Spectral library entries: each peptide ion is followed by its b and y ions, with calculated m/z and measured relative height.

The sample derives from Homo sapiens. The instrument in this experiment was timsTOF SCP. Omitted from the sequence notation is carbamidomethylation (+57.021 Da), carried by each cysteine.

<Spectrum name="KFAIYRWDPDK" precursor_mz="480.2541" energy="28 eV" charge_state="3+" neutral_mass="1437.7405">
<mass_to_charge>262.14 276.17 359.19 483.27 490.24 540.78 546.78 582.30 623.36 655.83 660.30 979.46 1163.58</mass_to_charge>
<i>617 489 999 845 856 595 468 696 409 824 367 563 383</i>
<ann>"y2" "b2" "y3" "b7(2+)" "y7(2+)" "b8(2+)" "y8(2+)" "y9(2+)" "b5" "y10(2+)" "y5" "y7" "y9"</ann>
</Spectrum>

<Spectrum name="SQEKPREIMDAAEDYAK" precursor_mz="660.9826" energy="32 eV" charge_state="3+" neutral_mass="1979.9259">
<mass_to_charge>216.10 345.14 348.66 381.21 428.22 484.76 496.24 507.22 550.28 563.76 607.80 625.28 628.28 643.31 678.83 696.32 706.33 743.35 754.86 767.36 800.87 818.90 855.43 882.38 882.40 883.42 917.92 968.52 1013.42 1099.56</mass_to_charge>
<i>287 239 575 699 455 999 650 305 610 40 420 345 561 548 340 416 464 389 544 358 579 579 296 588 340 508 402 411 279 270</i>
<ann>"b2" "b3" "y6(2+)" "y3" "b7(2+)" "b8(2+)" "y4" "y9(2+)" "b9(2+)" "y10(2+)" "b10(2+)" "y5" "y11(2+)" "b11(2+)" "b12(2+)" "y6" "y12(2+)" "b13(2+)" "y13(2+)" "y7" "b14(2+)" "y14(2+)" "b7" "y8" "b15(2+)" "y15(2+)" "b16(2+)" "b8" "y9" "b9"</ann>
</Spectrum>

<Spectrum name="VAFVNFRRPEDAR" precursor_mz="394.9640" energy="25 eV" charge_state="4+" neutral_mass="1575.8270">
<mass_to_charge>246.16 318.18 361.18 587.28 703.87</mass_to_charge>
<i>686 999 754 694 813</i>
<ann>"y2" "b3" "y3" "y5" "y11(2+)"</ann>
</Spectrum>

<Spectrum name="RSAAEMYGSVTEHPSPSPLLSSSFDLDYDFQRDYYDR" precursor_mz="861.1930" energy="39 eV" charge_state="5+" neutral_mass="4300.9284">
<mass_to_charge>386.21 405.18 477.21 515.26 526.75 577.27 581.77 616.27 646.30 710.32 720.81 778.33 802.36 809.36 834.87 887.40 892.38 894.40 953.41 965.92 999.47 1009.43 1052.95 1056.01 1096.46 1153.01 1153.53 1209.55 1282.57 1603.72 1625.73</mass_to_charge>
<i>403 677 543 351 682 245 327 259 500 476 264 989 552 577 346 317 653 264 135 476 999 394 408 432 355 351 370 331 144 327 43</i>
<ann>"b4" "b7(2+)" "b9(2+)" "b5" "b10(2+)" "b11(2+)" "y8(2+)" "y4" "b6" "b13(2+)" "y10(2+)" "y11(2+)" "b15(2+)" "b7" "y12(2+)" "y6" "y13(2+)" "b17(2+)" "b9" "y14(2+)" "b19(2+)" "y15(2+)" "y16(2+)" "b20(2+)" "y17(2+)" "y18(2+)" "b11" "y19(2+)" "b12" "b15" "y27(2+)"</ann>
</Spectrum>